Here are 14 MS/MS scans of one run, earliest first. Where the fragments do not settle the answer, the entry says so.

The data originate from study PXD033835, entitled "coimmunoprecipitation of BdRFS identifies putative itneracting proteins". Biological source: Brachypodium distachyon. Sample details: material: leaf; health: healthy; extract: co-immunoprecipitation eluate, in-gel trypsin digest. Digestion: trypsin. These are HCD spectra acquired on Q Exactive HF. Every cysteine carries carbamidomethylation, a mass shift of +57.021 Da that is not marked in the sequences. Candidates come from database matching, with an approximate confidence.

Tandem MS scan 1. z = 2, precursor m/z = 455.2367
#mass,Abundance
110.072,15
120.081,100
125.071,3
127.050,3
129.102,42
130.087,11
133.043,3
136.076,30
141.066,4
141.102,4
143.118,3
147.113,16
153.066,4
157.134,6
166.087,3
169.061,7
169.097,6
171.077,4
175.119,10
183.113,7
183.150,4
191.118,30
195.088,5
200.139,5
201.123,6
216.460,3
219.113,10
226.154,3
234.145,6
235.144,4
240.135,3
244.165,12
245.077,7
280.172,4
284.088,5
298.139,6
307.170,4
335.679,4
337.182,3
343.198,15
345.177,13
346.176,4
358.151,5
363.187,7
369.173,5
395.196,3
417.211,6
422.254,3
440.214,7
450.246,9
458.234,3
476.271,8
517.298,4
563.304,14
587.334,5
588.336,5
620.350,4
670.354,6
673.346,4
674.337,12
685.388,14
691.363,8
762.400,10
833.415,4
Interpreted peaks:
mz,ion
147.113,y1 +K
234.145,y2 +S
363.187,y3 +T(+27.99)
476.271,y4 +L
563.304,y5 +S
691.363,y6 +Q
762.400,y7 +A
219.113,b2 +FA
129.102,y1-18
130.087,y1-17
345.177,y3-18
673.346,y6-18
674.337,y6-17
337.182,y6-18^2
191.118,a2
183.113,internal SL-18
201.123,internal SL
120.081,F immonium
Ranked matches: {"FAQSLT(+27.99)SK": "85%", "FAQSLTS(+27.99)K": "5%"}

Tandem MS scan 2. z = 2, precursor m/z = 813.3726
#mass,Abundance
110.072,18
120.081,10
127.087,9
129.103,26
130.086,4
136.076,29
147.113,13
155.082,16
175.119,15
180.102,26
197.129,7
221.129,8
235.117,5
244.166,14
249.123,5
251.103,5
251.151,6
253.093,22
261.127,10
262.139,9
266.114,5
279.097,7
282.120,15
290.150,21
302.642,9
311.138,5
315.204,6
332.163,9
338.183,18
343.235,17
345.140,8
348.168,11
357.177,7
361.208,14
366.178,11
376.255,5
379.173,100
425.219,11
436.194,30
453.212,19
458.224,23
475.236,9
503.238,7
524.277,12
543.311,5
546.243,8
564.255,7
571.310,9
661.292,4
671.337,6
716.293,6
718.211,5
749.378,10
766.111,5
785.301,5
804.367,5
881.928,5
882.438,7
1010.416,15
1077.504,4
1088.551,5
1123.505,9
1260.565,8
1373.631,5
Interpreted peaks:
mz,ion
175.119,y1 +R
661.292,y6
1010.416,y9 +S(+27.99)AY
1123.505,y10 +I
1260.565,y11 +H
253.093,b2 +HD
366.178,b3 +L
503.238,b4 +H
348.168,b3-18
338.183,a3
804.367,precursor-18^2
110.072,H immonium
136.076,Y immonium
Ranked matches: {"HDLHIS(+27.99)AYGEGNER": "40%", "other": "60%"}

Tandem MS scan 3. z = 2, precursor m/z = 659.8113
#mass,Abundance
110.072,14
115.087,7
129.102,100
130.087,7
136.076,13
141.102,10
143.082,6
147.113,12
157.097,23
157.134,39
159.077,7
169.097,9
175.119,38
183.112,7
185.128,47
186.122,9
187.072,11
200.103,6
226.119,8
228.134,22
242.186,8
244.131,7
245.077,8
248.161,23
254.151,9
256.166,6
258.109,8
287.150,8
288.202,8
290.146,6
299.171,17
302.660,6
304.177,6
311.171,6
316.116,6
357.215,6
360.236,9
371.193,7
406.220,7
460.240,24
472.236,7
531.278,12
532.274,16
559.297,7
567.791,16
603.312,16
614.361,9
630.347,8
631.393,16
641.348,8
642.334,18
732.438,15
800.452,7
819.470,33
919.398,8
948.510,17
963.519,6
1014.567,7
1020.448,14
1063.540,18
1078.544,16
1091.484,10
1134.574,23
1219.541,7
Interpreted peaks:
mz,ion
175.119,y1 +R
290.146,y2 +D
532.274,y4 +LE
919.398,y7 +ET(+27.99)E
1020.448,y8 +T
1091.484,y9 +A
1219.541,y11 +GA
157.097,b2 +VG
228.134,b3 +A
299.171,b4 +A
129.102,a2
200.103,internal GAA
226.119,internal AAT-18
244.131,internal AAT
Ranked matches: {"VGAATET(+27.99)ELEDR": "85%", "other": "15%"}

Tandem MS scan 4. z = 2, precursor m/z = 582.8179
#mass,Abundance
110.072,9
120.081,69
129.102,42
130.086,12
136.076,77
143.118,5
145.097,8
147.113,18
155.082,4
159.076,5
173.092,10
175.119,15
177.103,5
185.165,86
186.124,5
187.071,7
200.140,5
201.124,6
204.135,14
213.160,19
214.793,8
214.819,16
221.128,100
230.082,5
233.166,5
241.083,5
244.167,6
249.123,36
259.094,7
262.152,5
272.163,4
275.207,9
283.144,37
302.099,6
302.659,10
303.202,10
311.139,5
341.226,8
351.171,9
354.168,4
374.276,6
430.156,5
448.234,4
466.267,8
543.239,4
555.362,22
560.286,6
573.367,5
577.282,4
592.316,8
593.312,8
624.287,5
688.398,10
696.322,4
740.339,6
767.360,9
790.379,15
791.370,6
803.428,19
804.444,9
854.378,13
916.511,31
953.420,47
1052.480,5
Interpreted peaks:
mz,ion
147.113,y1 +K
275.207,y2 +K
374.276,y3 +V
573.367,y5 +AQ
688.398,y6 +D
803.428,y7 +D
916.511,y8 +L
249.123,b2 +TF
129.102,y1-18
130.086,y1-17
221.128,a2
302.099,internal DDA
430.156,internal DDAQ
120.081,F immonium
Ranked matches: {"TFLDDAQVKK": "99%"}

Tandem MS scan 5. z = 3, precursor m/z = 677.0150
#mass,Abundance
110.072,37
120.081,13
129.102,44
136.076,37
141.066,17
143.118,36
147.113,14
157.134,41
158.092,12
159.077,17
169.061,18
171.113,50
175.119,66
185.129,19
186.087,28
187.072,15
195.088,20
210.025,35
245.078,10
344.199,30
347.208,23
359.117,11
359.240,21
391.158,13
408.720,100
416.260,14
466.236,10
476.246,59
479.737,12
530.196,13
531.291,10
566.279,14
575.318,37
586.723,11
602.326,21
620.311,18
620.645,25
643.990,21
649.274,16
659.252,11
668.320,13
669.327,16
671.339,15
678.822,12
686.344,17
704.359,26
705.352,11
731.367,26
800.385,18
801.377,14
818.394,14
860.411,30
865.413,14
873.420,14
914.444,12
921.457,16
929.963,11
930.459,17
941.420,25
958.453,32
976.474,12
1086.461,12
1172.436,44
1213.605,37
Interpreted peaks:
mz,ion
175.119,y1 +R
359.240,y3 +LA
344.199,y6^2 +GRD
408.720,y7^2 +E
466.236,y8^2 +N(+0.98)
873.420,y15^2
929.963,y16^2 +L
620.311,y16^3
643.990,y17^3 +A
171.113,b2 +VA
1213.605,b11
158.092,y1-17
800.385,y14-17^2
921.457,y16-17^2
143.118,a2
671.339,precursor-17^3
620.645,y16^3 13C
930.459,y16^2 13C
Ranked matches: {"VALEACVQARN(+0.98)EGRDLAR": "80%", "other": "20%"}

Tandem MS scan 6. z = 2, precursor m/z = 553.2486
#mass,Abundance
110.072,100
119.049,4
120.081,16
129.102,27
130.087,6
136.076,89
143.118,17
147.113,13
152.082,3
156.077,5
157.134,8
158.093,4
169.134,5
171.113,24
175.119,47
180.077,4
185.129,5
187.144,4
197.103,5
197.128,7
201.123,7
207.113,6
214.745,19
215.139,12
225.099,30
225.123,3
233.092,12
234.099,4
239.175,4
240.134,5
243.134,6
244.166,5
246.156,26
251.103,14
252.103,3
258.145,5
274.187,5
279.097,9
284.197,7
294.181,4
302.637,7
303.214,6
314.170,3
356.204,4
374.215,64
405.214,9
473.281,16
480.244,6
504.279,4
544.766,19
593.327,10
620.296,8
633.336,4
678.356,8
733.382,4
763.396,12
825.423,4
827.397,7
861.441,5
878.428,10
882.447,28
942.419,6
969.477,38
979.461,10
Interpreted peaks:
mz,ion
147.113,y1 +K
294.181,y2 +F
480.244,y4 +GT(+27.99)
593.327,y5 +L
827.397,y7 +SM(+15.99)
942.419,y8 +D
279.097,b2 +YD
129.102,y1-18
130.087,y1-17
405.214,y3-18
763.396,y7-64
878.428,y8-64
251.103,a2
120.081,F immonium
136.076,Y immonium
Ranked matches: {"YDSM(+15.99)LGT(+27.99)FK": "75%", "other": "25%"}

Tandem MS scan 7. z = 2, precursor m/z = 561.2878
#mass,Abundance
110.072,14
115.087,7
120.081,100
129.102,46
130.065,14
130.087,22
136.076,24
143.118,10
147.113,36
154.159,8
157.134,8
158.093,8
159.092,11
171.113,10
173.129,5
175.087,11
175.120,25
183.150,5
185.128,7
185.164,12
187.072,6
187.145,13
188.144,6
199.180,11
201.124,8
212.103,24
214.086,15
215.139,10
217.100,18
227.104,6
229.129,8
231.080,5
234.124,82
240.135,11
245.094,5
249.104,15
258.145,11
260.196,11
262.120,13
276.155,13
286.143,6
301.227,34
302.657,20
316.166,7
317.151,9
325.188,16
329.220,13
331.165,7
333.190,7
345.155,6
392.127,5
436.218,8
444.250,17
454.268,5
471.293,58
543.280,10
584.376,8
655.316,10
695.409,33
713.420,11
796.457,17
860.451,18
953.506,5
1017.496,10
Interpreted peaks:
mz,ion
147.113,y1 +K
260.196,y2 +I
471.293,y4 +PN
584.376,y5 +L
713.420,y6 +T(+27.99)
860.451,y7 +M(+15.99)
262.120,b2 +NF
129.102,y1-18
130.087,y1-17
454.268,y4-17
695.409,y6-18
796.457,y7-64
245.094,b2-17
345.155,b3-64
392.127,b3-17
234.124,a2
212.103,internal PN
325.188,internal LPN
120.081,F immonium
Ranked matches: {"NFM(+15.99)T(+27.99)LPNIK": "90%"}

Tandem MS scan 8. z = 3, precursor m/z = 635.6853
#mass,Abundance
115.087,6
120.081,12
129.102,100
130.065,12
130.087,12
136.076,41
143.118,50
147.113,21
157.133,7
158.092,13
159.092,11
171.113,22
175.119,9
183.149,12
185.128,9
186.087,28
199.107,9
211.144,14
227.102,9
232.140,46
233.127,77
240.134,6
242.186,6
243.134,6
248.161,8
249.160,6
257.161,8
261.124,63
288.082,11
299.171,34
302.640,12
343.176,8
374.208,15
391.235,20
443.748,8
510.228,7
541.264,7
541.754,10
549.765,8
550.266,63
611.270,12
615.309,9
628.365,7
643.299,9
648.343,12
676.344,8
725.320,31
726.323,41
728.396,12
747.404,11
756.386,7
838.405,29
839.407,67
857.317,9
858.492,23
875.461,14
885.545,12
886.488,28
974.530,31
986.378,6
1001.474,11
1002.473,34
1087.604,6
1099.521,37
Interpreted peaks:
mz,ion
147.113,y1 +K
248.161,y2 +T
676.344,y6
886.488,y8 +PL
443.748,y8^2
615.309,b7
728.396,b8 +L
129.102,y1-18
130.087,y1-17
199.107,b2-17
136.076,Y immonium
Ranked matches: {"KSGGLGDLKYPLVS(+27.99)DVTK": "35%", "other": "65%"}

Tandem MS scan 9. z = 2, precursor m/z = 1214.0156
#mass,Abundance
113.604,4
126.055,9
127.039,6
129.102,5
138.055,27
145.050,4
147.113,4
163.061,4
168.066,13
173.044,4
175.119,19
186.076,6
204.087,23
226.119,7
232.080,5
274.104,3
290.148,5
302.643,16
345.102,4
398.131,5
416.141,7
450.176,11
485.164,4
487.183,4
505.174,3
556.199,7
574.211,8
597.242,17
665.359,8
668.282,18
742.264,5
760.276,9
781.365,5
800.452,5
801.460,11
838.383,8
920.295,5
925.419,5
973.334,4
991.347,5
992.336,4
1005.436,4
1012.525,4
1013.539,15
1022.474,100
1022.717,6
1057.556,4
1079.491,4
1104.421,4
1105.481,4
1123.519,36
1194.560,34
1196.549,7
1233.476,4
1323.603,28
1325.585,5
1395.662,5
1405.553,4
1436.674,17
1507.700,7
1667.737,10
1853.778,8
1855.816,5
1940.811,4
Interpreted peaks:
mz,ion
175.119,y1 +R
290.148,y2 +D
450.176,y3 +C
597.242,y4 +F
668.282,y5 +A
781.365,y6 +L
838.383,y7 +G
925.419,y8 +S
1022.474,y9 +P
1123.519,y10 +T
1194.560,y11 +A
1323.603,y12 +E
1436.674,y13 +L
1507.700,y14 +A
1667.737,y15 +C
1940.811,y18 +SGE
416.141,b5
487.183,b6 +A
574.211,b7 +S
760.276,b9 +GE
920.295,b10 +C
991.347,b11 +A
1104.421,b12 +L
1233.476,b13 +E
1405.553,b15 +AT
1005.436,y9-17
398.131,b5-18
556.199,b7-18
742.264,b9-18
973.334,b11-18
274.104,internal DAS
345.102,internal DGGD
Ranked matches: {"ADGGDASGECALEATPSGLAFCDR": "99%"}

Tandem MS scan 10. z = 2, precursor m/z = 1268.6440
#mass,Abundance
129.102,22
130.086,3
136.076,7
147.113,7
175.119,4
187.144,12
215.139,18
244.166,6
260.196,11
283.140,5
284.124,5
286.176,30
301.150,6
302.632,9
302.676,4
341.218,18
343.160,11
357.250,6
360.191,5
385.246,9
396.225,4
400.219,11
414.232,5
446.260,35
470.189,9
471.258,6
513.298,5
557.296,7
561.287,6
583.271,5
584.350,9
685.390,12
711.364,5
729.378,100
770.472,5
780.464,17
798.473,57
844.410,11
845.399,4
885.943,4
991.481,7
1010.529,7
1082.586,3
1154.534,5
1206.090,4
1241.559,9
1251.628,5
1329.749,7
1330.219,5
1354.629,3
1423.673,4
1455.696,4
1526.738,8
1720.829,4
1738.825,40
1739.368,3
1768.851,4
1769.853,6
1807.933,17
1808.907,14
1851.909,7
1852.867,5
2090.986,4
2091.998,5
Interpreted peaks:
mz,ion
147.113,y1 +K
260.196,y2 +L
446.260,y4 +GE
561.287,y5 +D
729.378,y7 +PA
844.410,y8 +D
991.481,y9 +F
1154.534,y10 +Y
1241.559,y11 +S
1354.629,y12 +L
1455.696,y13 +T
1526.738,y14 +A
1738.825,y16 +PD
1851.909,y17 +L
215.139,b2 +TI
286.176,b3 +A
385.246,b4 +V
557.296,b6 +GD
685.390,b7 +K
798.473,b8 +L
1807.933,b17
129.102,y1-18
130.086,y1-17
711.364,y7-18
1720.829,y16-18
780.464,b8-18
187.144,a2
357.250,a4
284.124,internal PDA
301.150,internal GDK
341.218,internal IAVG
343.160,internal AVGD
400.219,internal VGDK
414.232,internal GDKL
470.189,internal PADGE
583.271,internal PADGEL
136.076,Y immonium
Ranked matches: {"TIAVGDKLPDATLSYFDPADGELK": "99%"}

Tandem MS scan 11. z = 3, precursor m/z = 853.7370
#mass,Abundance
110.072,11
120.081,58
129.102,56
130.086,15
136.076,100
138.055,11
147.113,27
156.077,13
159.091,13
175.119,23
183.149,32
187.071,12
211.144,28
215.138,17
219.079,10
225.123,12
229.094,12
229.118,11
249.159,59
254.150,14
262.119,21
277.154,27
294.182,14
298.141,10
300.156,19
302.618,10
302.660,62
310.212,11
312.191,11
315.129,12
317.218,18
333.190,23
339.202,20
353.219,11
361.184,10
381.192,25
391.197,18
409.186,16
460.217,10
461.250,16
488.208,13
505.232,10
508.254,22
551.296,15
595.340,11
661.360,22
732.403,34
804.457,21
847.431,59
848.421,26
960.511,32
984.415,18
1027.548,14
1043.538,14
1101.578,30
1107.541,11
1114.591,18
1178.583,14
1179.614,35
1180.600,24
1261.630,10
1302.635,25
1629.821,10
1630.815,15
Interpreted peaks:
mz,ion
175.119,y1 +R
333.190,y3 +GT
461.250,y4 +Q
661.360,y6 +SL
732.403,y7 +A
847.431,y8 +D
960.511,y9 +L
1107.541,y10 +M(+15.99)
1178.583,y11 +A
262.119,b3 +FGG
409.186,b4 +F
508.254,b5 +V
1114.591,y11-64
381.192,a4
300.156,internal LDA
315.129,internal GEQ
361.184,internal GGFV
120.081,F immonium
Ranked matches: {"FGGFVADSDVGEQAAM(+15.99)LDASLQGTR isolated at M+1": "98%"}

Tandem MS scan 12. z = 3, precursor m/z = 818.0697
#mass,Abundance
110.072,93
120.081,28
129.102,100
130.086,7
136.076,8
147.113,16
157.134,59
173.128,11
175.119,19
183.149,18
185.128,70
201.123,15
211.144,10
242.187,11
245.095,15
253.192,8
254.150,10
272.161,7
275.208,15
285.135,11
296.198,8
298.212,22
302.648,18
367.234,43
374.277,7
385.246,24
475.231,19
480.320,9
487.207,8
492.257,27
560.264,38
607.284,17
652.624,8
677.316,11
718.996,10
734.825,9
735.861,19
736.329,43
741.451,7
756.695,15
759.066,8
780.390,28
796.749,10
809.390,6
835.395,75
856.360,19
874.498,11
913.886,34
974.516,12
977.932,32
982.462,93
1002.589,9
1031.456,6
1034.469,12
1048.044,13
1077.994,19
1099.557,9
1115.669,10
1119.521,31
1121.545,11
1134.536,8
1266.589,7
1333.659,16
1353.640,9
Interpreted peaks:
mz,ion
175.119,y1 +R
492.257,y3 +W(+31.99)V
607.284,y4 +D
736.329,y5 +E
835.395,y6 +V
982.462,y7 +F
1119.521,y8 +H
560.264,y8^2
1266.589,y9 +F
677.316,y10^2 +S
734.825,y11^2 +D
913.886,y15^2
977.932,y16^2 +K
1034.469,y17^2 +L
1077.994,y18^2 +S
718.996,y18^3
1134.536,y19^2 +L
756.695,y19^3
185.128,b2 +AL
298.212,b3 +L
385.246,b4 +S
741.451,b7 +LKD
1099.557,b11
1333.659,b13 +SF
735.861,b14^2 +H
809.390,b15^2 +F
475.231,y3-17
367.234,b4-18
480.320,b5-18
157.134,a2
173.128,internal LS-28
201.123,internal LS
242.187,internal LK
285.135,internal FH
110.072,H immonium
120.081,F immonium
Ranked matches: {"ALLSLKDGADDSFHFVEDW(+31.99)VR": "90%"}

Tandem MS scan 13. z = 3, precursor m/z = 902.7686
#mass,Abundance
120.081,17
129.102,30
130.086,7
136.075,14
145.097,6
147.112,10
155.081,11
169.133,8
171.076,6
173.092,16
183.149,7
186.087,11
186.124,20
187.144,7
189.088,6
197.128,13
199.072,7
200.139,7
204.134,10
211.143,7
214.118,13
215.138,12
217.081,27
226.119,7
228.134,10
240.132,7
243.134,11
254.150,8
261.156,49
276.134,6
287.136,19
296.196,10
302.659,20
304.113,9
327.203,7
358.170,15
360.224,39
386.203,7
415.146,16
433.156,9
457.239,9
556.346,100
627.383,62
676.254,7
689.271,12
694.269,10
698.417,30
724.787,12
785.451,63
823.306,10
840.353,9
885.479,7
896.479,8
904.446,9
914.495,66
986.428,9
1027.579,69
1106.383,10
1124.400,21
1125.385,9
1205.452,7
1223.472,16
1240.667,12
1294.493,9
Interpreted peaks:
mz,ion
147.112,y1 +K
204.134,y2 +G
261.156,y3 +G
360.224,y4 +V
556.346,y6 +PV
627.383,y7 +A
698.417,y8 +A
785.451,y9 +S
914.495,y10 +E
1027.579,y11 +L
217.081,b2 +TD
304.113,b3 +S
433.156,b4 +E
694.269,b7 +GGF
823.306,b8 +E
1124.400,b11 +S(+27.99)DA
1223.472,b12 +V
1294.493,b13 +A
129.102,y1-18
130.086,y1-17
186.124,y2-18
896.479,y10-18
199.072,b2-18
415.146,b4-18
676.254,b7-18
1106.383,b11-18
1205.452,b12-18
189.088,a2
145.097,internal AT-28
155.081,internal AT-18
169.133,internal PV-28
173.092,internal AT
186.087,internal AN
197.128,internal PV
214.118,internal NV
215.138,internal LE-28
240.132,internal AAP
243.134,internal LE
287.136,internal TAN
296.196,internal PVV
327.203,internal NVL
358.170,internal ATAN
386.203,internal TANV
120.081,F immonium
Ranked matches: {"TDSEGGFES(+27.99)DAVATANVLESAAPVVGGK": "85%", "other": "15%"}

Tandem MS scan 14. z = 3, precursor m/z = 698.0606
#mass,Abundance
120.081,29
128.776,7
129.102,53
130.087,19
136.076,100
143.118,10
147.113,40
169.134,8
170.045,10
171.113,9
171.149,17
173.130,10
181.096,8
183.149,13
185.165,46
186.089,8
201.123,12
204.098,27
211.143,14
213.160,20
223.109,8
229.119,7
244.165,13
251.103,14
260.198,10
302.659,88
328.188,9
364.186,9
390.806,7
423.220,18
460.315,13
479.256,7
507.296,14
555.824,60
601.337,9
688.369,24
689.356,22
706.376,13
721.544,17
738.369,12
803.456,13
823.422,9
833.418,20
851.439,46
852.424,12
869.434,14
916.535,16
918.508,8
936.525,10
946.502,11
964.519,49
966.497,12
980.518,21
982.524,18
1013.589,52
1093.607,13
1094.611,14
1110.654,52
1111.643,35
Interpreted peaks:
mz,ion
147.113,y1 +K
260.198,y2 +L
460.315,y4 +SL
803.456,y7 +S(+27.99)VE
916.535,y8 +L
1013.589,y9 +P
507.296,y9^2
1110.654,y10 +P
555.824,y10^2
706.376,b6
869.434,b7 +Y
982.524,b8 +L
129.102,y1-18
130.087,y1-17
1093.607,y10-17
601.337,b5-18
688.369,b6-18
689.356,b6-17
851.439,b7-18
852.424,b7-17
964.519,b8-18
173.130,internal LS-28
183.149,internal LP-28
201.123,internal LS
211.143,internal LP
223.109,internal SY-28
229.119,internal LS(+27.99)
251.103,internal SY
328.188,internal LS(+27.99)V
364.186,internal LSY
120.081,F immonium
136.076,Y immonium
1094.611,y10-17 13C
Ranked matches: {"KFETLSYLPPLS(+27.99)VESLLK": "85%", "other": "15%"}